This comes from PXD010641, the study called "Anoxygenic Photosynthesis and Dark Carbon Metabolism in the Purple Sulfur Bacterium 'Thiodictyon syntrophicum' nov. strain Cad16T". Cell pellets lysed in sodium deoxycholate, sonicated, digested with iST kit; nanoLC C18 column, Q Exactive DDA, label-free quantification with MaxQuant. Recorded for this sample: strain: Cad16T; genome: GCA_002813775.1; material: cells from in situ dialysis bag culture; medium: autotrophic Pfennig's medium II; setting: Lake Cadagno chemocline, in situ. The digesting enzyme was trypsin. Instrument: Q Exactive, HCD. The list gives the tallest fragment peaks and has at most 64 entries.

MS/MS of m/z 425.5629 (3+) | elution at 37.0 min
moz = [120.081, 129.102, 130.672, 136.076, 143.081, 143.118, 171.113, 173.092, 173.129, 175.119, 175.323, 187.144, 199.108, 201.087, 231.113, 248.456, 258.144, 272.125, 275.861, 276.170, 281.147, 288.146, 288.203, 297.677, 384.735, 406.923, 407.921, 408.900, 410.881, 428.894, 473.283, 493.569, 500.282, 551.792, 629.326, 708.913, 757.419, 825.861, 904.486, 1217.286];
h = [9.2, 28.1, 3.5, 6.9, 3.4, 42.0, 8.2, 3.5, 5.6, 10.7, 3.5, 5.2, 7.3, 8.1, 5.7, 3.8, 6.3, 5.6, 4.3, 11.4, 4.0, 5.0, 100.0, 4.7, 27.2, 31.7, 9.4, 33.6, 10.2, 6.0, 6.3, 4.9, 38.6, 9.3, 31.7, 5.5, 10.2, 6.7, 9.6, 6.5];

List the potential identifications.
VAAEFKEPDLR, almost certain

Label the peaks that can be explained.
120.081: immonium F
143.081: int. AA
143.118: a2
171.113: b2
173.092: int. AE-28
175.119: y1
201.087: int. AE
258.144: int. KE
272.125: int. AAE
276.170: int. FK
288.203: y2
500.282: y4
629.326: y5
757.419: y6
904.486: y7